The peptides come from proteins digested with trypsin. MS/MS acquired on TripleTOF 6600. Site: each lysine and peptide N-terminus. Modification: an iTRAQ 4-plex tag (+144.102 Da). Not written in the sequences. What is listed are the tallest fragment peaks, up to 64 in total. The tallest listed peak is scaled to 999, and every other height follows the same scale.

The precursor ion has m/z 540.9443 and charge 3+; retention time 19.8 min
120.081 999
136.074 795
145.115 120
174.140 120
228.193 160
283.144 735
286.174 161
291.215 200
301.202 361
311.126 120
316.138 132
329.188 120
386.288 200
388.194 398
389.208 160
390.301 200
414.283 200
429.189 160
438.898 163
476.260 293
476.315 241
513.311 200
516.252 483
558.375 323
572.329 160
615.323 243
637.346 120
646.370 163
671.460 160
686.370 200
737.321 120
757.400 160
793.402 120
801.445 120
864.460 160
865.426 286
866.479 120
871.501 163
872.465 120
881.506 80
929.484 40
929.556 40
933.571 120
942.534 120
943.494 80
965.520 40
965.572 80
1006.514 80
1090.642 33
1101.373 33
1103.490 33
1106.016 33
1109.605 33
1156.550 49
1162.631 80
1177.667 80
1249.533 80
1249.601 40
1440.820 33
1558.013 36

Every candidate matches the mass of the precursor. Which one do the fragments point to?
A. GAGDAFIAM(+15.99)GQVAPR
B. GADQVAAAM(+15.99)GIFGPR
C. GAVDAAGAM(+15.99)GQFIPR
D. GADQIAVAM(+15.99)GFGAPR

Select B (GADQVAAAM(+15.99)GIFGPR). For the b and y ions, the match counts are 1 for A, 11 for B, 4 for C and 2 for D.

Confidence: very high
Annotated peaks:
| m/z | ion |
|---|---|
| 120.081 | F immonium |
| 516.252 | b_4 |
| 388.194 | b_3 |
| 476.260 | y_4 |
| 615.323 | b_5 |
| 686.370 | b_6 |
| 646.370 | y_6 |
| 572.329 | y_5-NH3 |
| 757.400 | b_7 |
| 864.460 | y_8 |
| 174.140 | a_1 |
| 329.188 | y_3 |
| 793.402 | y_7 |
| 1006.514 | y_10 |